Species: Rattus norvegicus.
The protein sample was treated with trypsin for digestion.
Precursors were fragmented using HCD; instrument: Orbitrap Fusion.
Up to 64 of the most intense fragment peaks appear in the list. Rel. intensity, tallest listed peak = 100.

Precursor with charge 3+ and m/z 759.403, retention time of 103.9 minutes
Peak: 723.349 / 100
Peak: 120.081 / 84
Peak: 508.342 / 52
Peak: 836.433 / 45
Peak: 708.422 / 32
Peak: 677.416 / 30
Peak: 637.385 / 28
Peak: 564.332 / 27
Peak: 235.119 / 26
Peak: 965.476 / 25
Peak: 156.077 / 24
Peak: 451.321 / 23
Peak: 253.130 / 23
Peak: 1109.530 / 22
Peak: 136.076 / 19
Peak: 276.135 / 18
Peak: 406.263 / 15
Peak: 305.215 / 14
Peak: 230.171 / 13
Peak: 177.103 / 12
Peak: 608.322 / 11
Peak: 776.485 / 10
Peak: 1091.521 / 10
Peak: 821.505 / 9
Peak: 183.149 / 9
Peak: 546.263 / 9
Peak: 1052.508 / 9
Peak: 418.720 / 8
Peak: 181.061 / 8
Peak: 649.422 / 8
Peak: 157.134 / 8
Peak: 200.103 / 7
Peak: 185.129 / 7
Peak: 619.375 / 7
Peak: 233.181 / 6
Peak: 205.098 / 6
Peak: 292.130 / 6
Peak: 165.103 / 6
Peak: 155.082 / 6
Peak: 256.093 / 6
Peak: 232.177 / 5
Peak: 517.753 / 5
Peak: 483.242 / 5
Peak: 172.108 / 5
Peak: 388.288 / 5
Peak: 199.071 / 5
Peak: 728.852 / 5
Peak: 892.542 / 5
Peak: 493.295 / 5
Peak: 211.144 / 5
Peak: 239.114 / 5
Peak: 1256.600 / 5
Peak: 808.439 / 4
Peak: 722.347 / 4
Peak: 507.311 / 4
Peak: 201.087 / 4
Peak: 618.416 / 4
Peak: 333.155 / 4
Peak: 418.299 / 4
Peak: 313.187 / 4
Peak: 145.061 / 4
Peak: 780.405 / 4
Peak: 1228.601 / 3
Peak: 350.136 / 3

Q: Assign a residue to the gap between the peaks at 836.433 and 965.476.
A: The separation is 129.043, consistent with glutamate (E) at residue mass 129.043.

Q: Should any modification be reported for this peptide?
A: Yes, this peptide carries a TMTpro tag on the N-terminus and a TMTpro tag on K16.

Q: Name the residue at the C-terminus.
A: Lysine (K)

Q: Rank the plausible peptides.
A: [+304.2071]-TSDDIESGFQALAEGK[+304.2071]
Confidence: 99%

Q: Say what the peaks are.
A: 451.321 [y1+], 508.342 [y2+], 637.385 [y3+], 708.422 [y4+], 821.505 [y5+], 892.542 [y6+], 406.263 [b1+], 493.295 [b2+], 608.322 [b3+], 723.349 [b4+], 836.433 [b5+], 965.476 [b6+], 1052.508 [b7+], 1109.530 [b8+], 1256.600 [b9+], 619.375 [y3-H2O+], 1091.521 [b8-H2O+], 808.439 [a5+], 1228.601 [a9+], 145.061 [internal-SG], 157.134 [internal-AL-CO], 172.108 [internal-QA-CO], 177.103 [internal-GF-CO], 185.129 [internal-AL], 200.103 [internal-QA], 201.087 [internal-AE], 205.098 [internal-GF], 276.135 [internal-FQ], 292.130 [internal-SGF], 313.187 [internal-QAL], 333.155 [internal-GFQ], 120.081 [imm F], 305.215 [intact tag]

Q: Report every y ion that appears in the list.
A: y1, y2, y3, y4, y5 and y6.